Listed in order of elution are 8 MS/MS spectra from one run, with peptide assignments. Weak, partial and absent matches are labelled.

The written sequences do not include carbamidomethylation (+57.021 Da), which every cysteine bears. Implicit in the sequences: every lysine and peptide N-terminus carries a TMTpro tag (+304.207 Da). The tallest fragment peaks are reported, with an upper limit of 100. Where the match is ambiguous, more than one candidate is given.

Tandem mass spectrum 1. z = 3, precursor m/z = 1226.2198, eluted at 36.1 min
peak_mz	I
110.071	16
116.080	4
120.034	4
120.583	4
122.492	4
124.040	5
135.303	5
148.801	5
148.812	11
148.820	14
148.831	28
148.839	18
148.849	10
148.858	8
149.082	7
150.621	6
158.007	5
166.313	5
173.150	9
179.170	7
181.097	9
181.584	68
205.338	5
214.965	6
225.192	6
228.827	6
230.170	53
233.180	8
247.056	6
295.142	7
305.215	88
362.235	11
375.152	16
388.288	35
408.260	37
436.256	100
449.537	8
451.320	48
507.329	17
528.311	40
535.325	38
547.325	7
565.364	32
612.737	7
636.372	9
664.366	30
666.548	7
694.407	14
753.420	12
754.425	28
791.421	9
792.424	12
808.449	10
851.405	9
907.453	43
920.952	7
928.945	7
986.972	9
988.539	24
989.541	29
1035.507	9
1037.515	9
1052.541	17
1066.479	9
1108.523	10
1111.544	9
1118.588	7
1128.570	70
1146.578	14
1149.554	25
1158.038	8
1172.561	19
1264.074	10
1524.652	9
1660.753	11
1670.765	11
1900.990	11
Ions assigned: [(451.320, "y1 +K"), (565.364, "y2 +N"), (694.407, "y3 +E"), (808.449, "y4 +N"), (1052.541, "y6 +PM(ox)"), (436.256, "b1 +M"), (535.325, "b2 +V"), (664.366, "b3 +E"), (792.424, "b4 +Q"), (907.453, "b5 +D"), (1035.507, "b7 +AG"), (1149.554, "b8 +N"), (791.421, "y4-NH3"), (988.539, "y6-CH4SO"), (408.260, "a1"), (507.329, "a2"), (636.372, "a3"), (110.071, "imm(H)"), (305.215, "cleaved tag"), (989.541, "y6-CH4SO isotope")]
Ranked matches:
1. MVEQDAGNVHSNNRDQNS(ph)NEPM(ox)NENK picked at isotope +1 (about even)
2. MVEQDAGNVHS(ph)NNRDQNSNEPM(ox)NENK picked at isotope +1 (less likely)
3. MVEQDAGNVHSNN(deam)RDQNS(ph)NEPM(ox)NENK (less likely)
Measured neutral mass: 3675.638 Da (M+1 peak)

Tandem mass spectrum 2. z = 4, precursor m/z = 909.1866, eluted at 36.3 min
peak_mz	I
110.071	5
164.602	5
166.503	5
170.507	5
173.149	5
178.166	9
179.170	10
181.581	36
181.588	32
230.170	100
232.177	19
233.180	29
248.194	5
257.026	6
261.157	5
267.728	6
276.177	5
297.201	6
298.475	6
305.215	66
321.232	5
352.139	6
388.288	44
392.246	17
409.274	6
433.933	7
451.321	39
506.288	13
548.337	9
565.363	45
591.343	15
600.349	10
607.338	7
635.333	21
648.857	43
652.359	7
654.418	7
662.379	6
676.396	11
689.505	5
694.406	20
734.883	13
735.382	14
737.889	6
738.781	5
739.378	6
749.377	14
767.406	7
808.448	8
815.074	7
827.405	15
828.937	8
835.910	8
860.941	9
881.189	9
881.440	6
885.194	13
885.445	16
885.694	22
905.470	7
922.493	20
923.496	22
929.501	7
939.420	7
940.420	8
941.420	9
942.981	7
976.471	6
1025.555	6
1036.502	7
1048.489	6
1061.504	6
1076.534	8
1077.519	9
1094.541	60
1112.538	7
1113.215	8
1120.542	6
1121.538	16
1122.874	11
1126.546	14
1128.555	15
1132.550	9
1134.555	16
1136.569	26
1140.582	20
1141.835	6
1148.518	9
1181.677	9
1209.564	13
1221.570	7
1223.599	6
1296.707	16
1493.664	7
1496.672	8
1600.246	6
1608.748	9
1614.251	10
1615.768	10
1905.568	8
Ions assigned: [(451.321, "y1 +K"), (565.363, "y2 +N"), (694.406, "y3 +E"), (808.448, "y4 +N"), (922.493, "y5 +N"), (1094.541, "y7 +GD"), (392.246, "b1 +S"), (506.288, "b2 +N"), (635.333, "b3 +E"), (749.377, "b4 +N"), (1181.677, "b5 +K"), (591.343, "b5++"), (1296.707, "b6 +N(deam)"), (648.857, "b6++"), (734.883, "b8++ +GD"), (940.420, "b11++ +S(ph)DE"), (548.337, "y2-NH3"), (676.396, "y3-H2O"), (905.470, "y5-NH3"), (1076.534, "y7-H2O"), (1077.519, "y7-NH3"), (1120.542, "y15-H3PO4++"), (607.338, "a3"), (662.379, "int NKN(deam)"), (305.215, "cleaved tag"), (735.382, "b8++ isotope"), (923.496, "y5 isotope")]
Ranked matches:
1. SNENKN(deam)GDS(ph)DENKNGDNNENK (highly likely)
PTMs: deamidation on N6 and phosphorylation on S9
Measured neutral mass: 3632.717 Da

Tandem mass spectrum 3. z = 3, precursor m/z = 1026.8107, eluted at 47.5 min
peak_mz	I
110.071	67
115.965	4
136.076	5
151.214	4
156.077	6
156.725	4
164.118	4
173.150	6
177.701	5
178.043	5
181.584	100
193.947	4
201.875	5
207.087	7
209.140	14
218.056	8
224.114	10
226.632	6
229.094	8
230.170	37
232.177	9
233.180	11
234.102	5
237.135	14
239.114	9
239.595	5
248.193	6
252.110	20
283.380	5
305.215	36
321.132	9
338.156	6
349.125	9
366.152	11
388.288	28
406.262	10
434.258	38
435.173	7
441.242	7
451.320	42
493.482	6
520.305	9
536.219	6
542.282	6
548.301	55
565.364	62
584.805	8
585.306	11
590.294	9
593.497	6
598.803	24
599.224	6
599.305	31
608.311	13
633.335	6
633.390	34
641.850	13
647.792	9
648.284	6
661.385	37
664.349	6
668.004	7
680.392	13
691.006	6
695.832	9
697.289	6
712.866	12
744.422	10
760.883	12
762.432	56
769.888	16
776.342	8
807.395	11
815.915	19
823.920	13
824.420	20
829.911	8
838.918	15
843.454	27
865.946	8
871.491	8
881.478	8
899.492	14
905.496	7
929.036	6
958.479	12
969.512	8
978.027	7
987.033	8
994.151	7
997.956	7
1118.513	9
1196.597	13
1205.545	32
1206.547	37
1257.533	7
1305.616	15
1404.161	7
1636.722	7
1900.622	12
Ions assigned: [(451.320, "y1 +K"), (565.364, "y2 +N"), (680.392, "y3 +D"), (843.454, "y4 +Y"), (958.479, "y5 +D"), (1118.513, "y6 +C"), (1205.545, "y7 +S"), (434.258, "b1 +E"), (548.301, "b2 +N"), (661.385, "b3 +I"), (762.432, "b4 +T"), (899.492, "b5 +H"), (647.792, "b8++ +S(ph)NN"), (1636.722, "b11 +IN(deam)N"), (997.956, "y14-NH3++"), (744.422, "b4-H2O"), (881.478, "b5-H2O"), (441.242, "b5-H2O++"), (1196.597, "b8-H3PO4"), (598.803, "b8-H3PO4++"), (712.866, "b10-H3PO4++"), (406.262, "a1"), (520.305, "a2"), (633.390, "a3"), (871.491, "a5"), (209.140, "int HV-CO"), (224.114, "int NH-CO"), (229.094, "int NN"), (237.135, "int HV"), (239.114, "int TH"), (252.110, "int NH"), (110.071, "imm(H)"), (136.076, "imm(Y)"), (305.215, "cleaved tag"), (599.305, "b8-H3PO4++ isotope"), (1206.547, "y7 isotope")]
Ranked matches:
1. ENITHS(ph)NNIN(deam)NHVSCDYDNK picked at isotope +1 (about even)
2. ENITHS(ph)NNINNHVSCDYDNK picked at isotope +2 (less likely)
3. ENITHS(ph)NNINN(deam)HVSCDYDNK picked at isotope +1 (less likely)
Measured neutral mass: 3077.410 Da (M+1 peak)

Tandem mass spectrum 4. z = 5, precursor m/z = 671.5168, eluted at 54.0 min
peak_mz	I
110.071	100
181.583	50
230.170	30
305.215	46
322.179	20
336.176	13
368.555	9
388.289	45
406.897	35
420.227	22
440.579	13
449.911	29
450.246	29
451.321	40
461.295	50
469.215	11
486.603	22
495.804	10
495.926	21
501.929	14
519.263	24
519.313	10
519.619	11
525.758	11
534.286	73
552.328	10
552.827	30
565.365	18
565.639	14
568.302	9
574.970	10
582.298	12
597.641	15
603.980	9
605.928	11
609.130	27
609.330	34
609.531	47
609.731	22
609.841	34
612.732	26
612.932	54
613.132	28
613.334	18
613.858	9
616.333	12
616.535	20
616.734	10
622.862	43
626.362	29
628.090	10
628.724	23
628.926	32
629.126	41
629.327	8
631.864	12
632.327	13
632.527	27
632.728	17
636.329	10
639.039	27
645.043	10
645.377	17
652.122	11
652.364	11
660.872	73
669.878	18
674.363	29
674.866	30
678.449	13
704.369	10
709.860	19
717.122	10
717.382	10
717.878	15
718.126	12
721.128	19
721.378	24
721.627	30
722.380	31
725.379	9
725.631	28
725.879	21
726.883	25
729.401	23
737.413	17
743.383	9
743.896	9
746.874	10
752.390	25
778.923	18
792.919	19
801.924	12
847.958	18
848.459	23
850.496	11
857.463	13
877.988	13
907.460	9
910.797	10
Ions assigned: [(451.321, "y1 +K"), (565.365, "y2 +N"), (678.449, "y3 +L"), (461.295, "y5++ +SR"), (534.286, "b2 +ND"), (336.176, "b3++ +H"), (552.328, "b4++ +K"), (368.555, "b4+++"), (609.841, "b5++ +D"), (406.897, "b5+++"), (674.363, "b6++ +E"), (449.911, "b6+++"), (717.878, "b7++ +S"), (495.804, "y6-H3PO4++"), (552.827, "y7-H3PO4++"), (626.362, "y8-H3PO4++"), (709.860, "y9-H3PO4++"), (752.390, "b8-H3PO4++"), (801.924, "b9-H3PO4++"), (110.071, "imm(H)"), (305.215, "cleaved tag"), (450.246, "b6+++ isotope"), (674.866, "b6++ isotope")]
Ranked matches:
1. NDHKDESS(ph)VHS(ph)FNS(ph)SRLNK (about even)
2. NDHKDESS(ph)VHS(ph)FNSS(ph)RLNK (less likely)
3. NDHKDES(ph)SVHS(ph)FNS(ph)SRLNK (less likely)
Measured neutral mass: 3352.548 Da

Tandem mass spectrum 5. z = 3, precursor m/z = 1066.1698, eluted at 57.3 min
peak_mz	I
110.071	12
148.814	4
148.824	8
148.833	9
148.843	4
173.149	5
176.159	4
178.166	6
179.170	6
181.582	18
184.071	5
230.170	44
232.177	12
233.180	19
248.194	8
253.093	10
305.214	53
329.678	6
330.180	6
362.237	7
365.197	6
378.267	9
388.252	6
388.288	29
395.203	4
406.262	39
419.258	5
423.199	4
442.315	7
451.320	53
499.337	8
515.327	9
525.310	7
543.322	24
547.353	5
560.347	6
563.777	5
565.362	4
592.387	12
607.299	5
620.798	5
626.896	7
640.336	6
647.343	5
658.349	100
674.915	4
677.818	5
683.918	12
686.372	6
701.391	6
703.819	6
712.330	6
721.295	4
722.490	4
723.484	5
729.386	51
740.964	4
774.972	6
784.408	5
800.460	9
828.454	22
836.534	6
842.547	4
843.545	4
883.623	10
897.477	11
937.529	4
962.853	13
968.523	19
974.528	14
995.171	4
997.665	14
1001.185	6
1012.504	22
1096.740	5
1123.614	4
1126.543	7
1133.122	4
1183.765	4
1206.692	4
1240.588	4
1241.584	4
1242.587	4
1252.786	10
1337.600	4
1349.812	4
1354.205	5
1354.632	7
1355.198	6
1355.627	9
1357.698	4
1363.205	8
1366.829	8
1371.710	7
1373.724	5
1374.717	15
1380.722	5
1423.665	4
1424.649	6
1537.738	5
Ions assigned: [(451.320, "y1 +K"), (883.623, "y2 +K"), (442.315, "y2++"), (997.665, "y3 +N"), (499.337, "y3++"), (1096.740, "y4 +V"), (1183.765, "y5 +S"), (592.387, "y5++"), (406.262, "b1 +T"), (543.322, "b2 +H"), (658.349, "b3 +D"), (329.678, "b3++"), (729.386, "b4 +A"), (365.197, "b4++"), (828.454, "b5 +V"), (1252.786, "y6-H3PO4"), (626.896, "y6-H3PO4++"), (1366.829, "y7-H3PO4"), (683.918, "y7-H3PO4++"), (525.310, "b2-H2O"), (640.336, "b3-H2O"), (897.477, "b6-H3PO4"), (1012.504, "b7-H3PO4"), (1126.543, "b8-H3PO4"), (563.777, "b8-H3PO4++"), (1240.588, "b9-H3PO4"), (620.798, "b9-H3PO4++"), (1354.632, "b10-H3PO4"), (677.818, "b10-H3PO4++"), (378.267, "a1"), (515.327, "a2"), (701.391, "a4"), (800.460, "a5"), (253.093, "int HD"), (423.199, "int HDAV"), (547.353, "int NK"), (110.071, "imm(H)"), (305.214, "cleaved tag"), (1241.584, "b9-H3PO4 isotope"), (1242.587, "b9-H3PO4 2nd isotope"), (1355.627, "b10-H3PO4 isotope")]
Ranked matches:
1. THDAVS(ph)DNNNS(ph)INS(ph)SVNKK (highly likely)
PTMs: phosphorylation on S6, phosphorylation on S11 and phosphorylation on S14
Measured neutral mass: 3195.488 Da

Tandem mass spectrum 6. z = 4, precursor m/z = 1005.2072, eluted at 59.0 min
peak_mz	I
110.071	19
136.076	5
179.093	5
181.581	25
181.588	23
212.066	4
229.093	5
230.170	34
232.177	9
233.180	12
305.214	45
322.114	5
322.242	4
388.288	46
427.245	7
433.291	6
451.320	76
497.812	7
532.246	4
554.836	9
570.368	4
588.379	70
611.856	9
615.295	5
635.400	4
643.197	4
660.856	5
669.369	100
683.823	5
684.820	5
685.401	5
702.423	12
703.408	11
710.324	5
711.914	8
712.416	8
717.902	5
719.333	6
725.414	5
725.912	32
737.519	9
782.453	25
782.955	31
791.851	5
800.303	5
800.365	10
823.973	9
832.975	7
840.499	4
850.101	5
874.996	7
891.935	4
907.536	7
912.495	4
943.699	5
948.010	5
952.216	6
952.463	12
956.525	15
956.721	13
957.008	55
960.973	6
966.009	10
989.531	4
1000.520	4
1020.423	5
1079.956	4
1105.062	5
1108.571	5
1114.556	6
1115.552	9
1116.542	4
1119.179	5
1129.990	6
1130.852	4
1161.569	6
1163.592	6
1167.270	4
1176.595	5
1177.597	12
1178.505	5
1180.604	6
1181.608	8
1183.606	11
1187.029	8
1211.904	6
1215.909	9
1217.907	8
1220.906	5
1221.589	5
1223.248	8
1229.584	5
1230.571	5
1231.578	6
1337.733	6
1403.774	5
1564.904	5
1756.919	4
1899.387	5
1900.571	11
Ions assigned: [(451.320, "y1 +K"), (588.379, "y2 +H"), (702.423, "y3 +N"), (737.519, "b1 +K"), (433.291, "b2++ +Q"), (497.812, "b3++ +E"), (554.836, "b4++ +N"), (611.856, "b5++ +N"), (1337.733, "b6 +D"), (669.369, "b6++"), (725.912, "b7++ +I"), (782.453, "b8++ +L"), (832.975, "b9++ +T"), (570.368, "y2-H2O"), (685.401, "y3-NH3"), (1000.520, "y6-H3PO4"), (1114.556, "y7-H3PO4"), (1229.584, "y8-H3PO4"), (615.295, "y8-H3PO4++"), (683.823, "y9-H3PO4++"), (660.856, "b6-NH3++"), (823.973, "b9-H2O++"), (874.996, "b10-NH3++"), (110.071, "imm(H)"), (136.076, "imm(Y)"), (305.214, "cleaved tag"), (782.955, "b8++ isotope"), (1115.552, "y7-H3PO4 isotope")]
Ranked matches:
1. KQENNDILTTNNNDYS(ph)HDNS(ph)NDNHK picked at isotope +1 (about even)
2. KQENNDILTTNNNDY(ph)SHDNS(ph)NDNHK picked at isotope +1 (less likely)
3. KQENNDILTT(ph)NNNDYSHDNS(ph)NDNHK picked at isotope +1 (less likely)
4. KQENNDILT(ph)TNNNDYSHDNS(ph)NDNHK picked at isotope +1 (less likely)
Measured neutral mass: 4016.800 Da (M+1 peak)

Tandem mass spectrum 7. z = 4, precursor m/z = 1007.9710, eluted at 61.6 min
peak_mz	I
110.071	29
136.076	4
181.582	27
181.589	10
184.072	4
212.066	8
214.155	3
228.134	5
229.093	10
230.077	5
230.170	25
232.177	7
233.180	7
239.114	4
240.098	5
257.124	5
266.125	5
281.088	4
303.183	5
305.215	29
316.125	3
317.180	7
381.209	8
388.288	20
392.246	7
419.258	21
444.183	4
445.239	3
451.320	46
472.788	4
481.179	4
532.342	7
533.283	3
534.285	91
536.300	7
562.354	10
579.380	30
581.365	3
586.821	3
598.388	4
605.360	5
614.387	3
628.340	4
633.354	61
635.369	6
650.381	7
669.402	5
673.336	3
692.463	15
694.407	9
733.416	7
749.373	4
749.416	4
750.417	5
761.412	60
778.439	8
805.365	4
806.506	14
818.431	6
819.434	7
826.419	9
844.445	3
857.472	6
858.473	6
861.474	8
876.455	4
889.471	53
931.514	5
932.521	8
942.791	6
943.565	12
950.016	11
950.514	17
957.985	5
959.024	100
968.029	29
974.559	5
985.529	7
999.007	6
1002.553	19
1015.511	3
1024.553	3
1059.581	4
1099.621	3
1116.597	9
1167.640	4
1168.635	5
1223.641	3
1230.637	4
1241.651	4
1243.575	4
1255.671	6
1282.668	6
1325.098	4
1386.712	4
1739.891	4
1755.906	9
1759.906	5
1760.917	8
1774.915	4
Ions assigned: [(451.320, "y1 +K"), (579.380, "y2 +Q"), (692.463, "y3 +I"), (806.506, "y4 +N"), (943.565, "y5 +H"), (586.821, "y7++ +ND"), (419.258, "b1 +N"), (534.285, "b2 +D"), (633.354, "b3 +V"), (761.412, "b4 +Q"), (889.471, "b5 +Q"), (1002.553, "b6 +I"), (1116.597, "b7 +N"), (1230.637, "b8 +N"), (562.354, "y2-NH3"), (1255.671, "y8-H3PO4"), (628.340, "y8-H3PO4++"), (1386.712, "y9-H3PO4"), (826.419, "y11-H3PO4++"), (985.529, "b6-NH3"), (605.360, "a3"), (733.416, "a4"), (861.474, "a5"), (974.559, "a6"), (228.134, "int VQ"), (229.093, "int NN"), (230.077, "int ND"), (257.124, "int QQ"), (266.125, "int HQ"), (316.125, "int NNS"), (444.183, "int NNSQ"), (481.179, "int NDHN"), (110.071, "imm(H)"), (136.076, "imm(Y)"), (305.215, "cleaved tag")]
Ranked matches:
1. NDVQQINNSQNNNDNYVHQMT(ph)NDHNIQK picked at isotope +1 (almost certain)
PTMs: phosphorylation on T21
Measured neutral mass: 4027.855 Da (M+1 peak)

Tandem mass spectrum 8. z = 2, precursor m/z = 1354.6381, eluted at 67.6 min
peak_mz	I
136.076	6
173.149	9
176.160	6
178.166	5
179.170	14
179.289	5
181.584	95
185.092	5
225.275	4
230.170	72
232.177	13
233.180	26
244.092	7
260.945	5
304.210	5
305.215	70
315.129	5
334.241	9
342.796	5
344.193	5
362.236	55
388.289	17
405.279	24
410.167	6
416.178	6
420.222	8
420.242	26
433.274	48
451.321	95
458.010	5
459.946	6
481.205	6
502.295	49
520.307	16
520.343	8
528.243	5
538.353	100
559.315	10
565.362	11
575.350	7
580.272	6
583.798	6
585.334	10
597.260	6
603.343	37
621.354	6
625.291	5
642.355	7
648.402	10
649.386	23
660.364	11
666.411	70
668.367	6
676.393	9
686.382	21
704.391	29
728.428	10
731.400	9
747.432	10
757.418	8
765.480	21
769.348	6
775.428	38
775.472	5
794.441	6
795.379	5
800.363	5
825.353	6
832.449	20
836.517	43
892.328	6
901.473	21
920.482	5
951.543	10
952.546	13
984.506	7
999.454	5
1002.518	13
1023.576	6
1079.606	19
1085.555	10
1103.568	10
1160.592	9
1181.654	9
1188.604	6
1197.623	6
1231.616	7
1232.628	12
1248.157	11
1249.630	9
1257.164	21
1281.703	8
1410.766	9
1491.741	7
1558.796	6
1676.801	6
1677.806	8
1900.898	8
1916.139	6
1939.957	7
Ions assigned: [(451.321, "y1 +K"), (538.353, "y2 +S"), (666.411, "y3 +Q"), (765.480, "y4 +V"), (836.517, "y5 +A"), (951.543, "y6 +N(deam)"), (1079.606, "y8 +GA"), (1281.703, "y10 +TT"), (362.236, "b1 +G"), (433.274, "b2 +A"), (520.307, "b3 +S"), (621.354, "b4 +T"), (520.343, "y2-H2O"), (648.402, "y3-H2O"), (649.386, "y3-NH3"), (502.295, "b3-H2O"), (603.343, "b4-H2O"), (704.391, "b5-H3PO4"), (775.428, "b6-H3PO4"), (832.449, "b7-H3PO4"), (999.454, "b8-H3PO4"), (334.241, "a1"), (405.279, "a2"), (244.092, "int GAN(deam)"), (315.129, "int GAN(deam)A"), (305.215, "cleaved tag")]
Ranked matches:
1. GASTT(ph)AGS(ph)TTGATTGAN(deam)AVQSK (highly likely)
PTMs: phosphorylation on T5, phosphorylation on S8 and deamidation on N17
Measured neutral mass: 2707.262 Da

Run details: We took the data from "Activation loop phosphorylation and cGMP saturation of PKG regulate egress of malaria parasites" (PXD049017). The material is from Plasmodium falciparum 3D7. The study examines how stimulation loop phosphorylation (T695) and cGMP binding regulate the Plasmodium falciparum cGMP-dependent protein kinase PKG during egress. Schizonts from a PKG-GFP control line and rapamycin-treated T695A and T695E mutant lines were synchronised with compound 2, released for 15 minutes, and profiled by TMTpro 18-plex phosphoproteomics. All conditions are mixed in each run. Saponin-lysed schizonts, urea extraction, LysC/trypsin digestion, TMTpro 18-plex labelling, SMOAC (TiO2 and Fe-NTA) phosphopeptide enrichment, high-pH reversed-phase fractionation; nanoLC on 50 cm EASY-Spray column, Orbitrap DDA with HCD MS2 and SPS MS3. Proteins were proteolysed with trypsin. Peptides were fragmented with HCD and the spectra were recorded on Orbitrap Eclipse.